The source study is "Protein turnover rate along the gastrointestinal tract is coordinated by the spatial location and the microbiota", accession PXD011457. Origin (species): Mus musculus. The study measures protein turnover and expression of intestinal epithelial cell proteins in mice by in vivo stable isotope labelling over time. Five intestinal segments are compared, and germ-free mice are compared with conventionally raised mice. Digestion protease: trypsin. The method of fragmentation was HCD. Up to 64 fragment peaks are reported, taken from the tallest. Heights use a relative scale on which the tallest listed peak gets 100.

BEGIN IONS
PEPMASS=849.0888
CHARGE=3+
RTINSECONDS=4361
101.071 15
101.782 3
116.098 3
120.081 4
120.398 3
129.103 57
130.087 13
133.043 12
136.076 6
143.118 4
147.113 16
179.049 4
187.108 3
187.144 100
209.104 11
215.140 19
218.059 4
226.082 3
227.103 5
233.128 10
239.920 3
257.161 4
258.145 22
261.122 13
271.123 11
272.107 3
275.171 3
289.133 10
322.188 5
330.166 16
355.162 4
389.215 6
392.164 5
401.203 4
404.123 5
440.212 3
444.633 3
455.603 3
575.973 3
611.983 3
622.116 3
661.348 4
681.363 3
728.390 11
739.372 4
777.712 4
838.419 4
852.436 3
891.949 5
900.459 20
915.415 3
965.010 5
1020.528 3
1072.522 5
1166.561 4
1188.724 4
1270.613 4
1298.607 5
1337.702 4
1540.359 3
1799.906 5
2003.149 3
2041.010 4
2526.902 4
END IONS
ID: TIDAGC[Carbamidomethyl]KPYMAPERINPELNQK 90%
Modified residues: carbamidomethylation on C6; Molecular formula: C109H177N31O35S2; Intensity explained: 74%; Bond coverage: 9 of 21; Neutral mass: 2544.245 Da; Stretches of unproven order: T1-I2, G5-K7, P8-A11, P12-N16, P17-L19
Peak assignments:
  101.071 imm. Q
  129.103 y1-H2O
  130.087 y1-NH3
  133.043 imm. C(cam)
  136.076 imm. Y
  147.113 y1
  187.144 a2
  215.140 b2
  218.059 internal-GC[Carbamidomethyl]
  227.103 internal-PE
  233.128 internal-PY-CO
  257.161 y2-H2O
  258.145 y2-NH3
  261.122 internal-PY
  275.171 y2
  289.133 internal-C[Carbamidomethyl]K
  330.166 b3
  389.215 y3
  392.164 internal-PYM
  401.203 b4
  404.123 internal-DAGC[Carbamidomethyl]
  440.212 b5-H2O
  728.390 y6
  739.372 y19(3+)
  777.712 y20(3+)
  891.949 y15-NH3(2+)
  900.459 y15(2+)
  1337.702 y11
  1799.906 y15